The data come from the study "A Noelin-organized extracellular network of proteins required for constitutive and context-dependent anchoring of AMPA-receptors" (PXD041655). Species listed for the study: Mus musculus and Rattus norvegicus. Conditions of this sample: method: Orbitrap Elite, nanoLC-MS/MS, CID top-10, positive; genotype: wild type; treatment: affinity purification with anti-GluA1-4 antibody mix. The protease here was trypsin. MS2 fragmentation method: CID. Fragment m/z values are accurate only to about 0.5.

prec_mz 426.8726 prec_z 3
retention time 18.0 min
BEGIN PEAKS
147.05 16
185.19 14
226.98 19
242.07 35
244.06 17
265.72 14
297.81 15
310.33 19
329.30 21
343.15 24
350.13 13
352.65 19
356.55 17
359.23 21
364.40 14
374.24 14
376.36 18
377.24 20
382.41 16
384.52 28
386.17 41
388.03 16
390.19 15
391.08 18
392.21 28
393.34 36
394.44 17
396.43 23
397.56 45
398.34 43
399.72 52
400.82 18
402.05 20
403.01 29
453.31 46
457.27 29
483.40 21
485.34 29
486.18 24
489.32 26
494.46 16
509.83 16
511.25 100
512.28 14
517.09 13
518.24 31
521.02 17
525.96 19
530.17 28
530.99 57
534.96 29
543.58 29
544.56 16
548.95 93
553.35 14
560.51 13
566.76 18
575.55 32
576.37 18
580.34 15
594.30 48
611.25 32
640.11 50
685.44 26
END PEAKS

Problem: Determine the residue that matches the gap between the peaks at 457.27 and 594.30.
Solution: Difference 137.03, in line with histidine (H) (residue mass 137.06).

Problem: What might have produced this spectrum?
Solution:
1) SRPGLC[+71.0371]HM[+15.9949]YK (0.90)

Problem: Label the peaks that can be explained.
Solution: 511.25 is b_5, 594.30 is y_4, 518.24 is y_8++, 485.34 is b_8++, 457.27 is y_3, 685.44 is b_6, 343.15 is b_6++, 310.33 is y_2, 566.76 is b_9++, 244.06 is b_2, 147.05 is y_1, 512.28 is b_5 isotope

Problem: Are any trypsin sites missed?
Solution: None were missed.